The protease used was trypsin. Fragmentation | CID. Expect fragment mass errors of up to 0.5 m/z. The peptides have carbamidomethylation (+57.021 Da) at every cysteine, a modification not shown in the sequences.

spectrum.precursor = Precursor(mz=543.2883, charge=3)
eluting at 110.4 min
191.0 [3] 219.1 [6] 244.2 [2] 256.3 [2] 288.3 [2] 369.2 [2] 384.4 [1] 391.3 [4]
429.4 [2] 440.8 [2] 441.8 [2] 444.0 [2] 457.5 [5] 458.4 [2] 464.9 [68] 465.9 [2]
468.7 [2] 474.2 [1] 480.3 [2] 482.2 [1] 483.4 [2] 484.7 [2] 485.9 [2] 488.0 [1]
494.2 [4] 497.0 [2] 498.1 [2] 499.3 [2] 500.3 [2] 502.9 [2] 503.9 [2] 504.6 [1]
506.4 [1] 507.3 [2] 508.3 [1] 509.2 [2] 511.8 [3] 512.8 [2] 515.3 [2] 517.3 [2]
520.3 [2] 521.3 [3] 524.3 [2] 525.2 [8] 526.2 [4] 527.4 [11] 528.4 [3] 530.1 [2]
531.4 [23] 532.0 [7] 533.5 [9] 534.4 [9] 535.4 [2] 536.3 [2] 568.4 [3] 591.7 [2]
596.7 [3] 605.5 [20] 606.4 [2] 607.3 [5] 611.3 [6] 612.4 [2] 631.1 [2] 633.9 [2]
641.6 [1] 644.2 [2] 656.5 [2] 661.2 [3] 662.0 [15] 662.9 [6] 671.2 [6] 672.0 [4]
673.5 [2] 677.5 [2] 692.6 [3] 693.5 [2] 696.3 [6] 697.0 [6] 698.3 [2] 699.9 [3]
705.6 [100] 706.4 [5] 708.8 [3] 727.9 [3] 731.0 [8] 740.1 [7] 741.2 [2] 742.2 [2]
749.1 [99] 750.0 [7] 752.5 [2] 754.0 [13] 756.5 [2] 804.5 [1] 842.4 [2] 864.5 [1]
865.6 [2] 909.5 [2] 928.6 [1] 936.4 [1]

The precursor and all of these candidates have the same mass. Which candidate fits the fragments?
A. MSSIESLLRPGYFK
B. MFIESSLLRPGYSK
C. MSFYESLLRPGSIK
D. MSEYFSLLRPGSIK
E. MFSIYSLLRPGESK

It is A, MSSIESLLRPGYFK.

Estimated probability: 99%
Assigned peaks:
611.3: y5
440.8: y7²⁺
605.5: y10²⁺
662.0: y11²⁺
705.6: y12²⁺
749.1: y13²⁺
219.1: b2
464.9: y12-H2O³⁺
191.0: a2
612.4: y5+i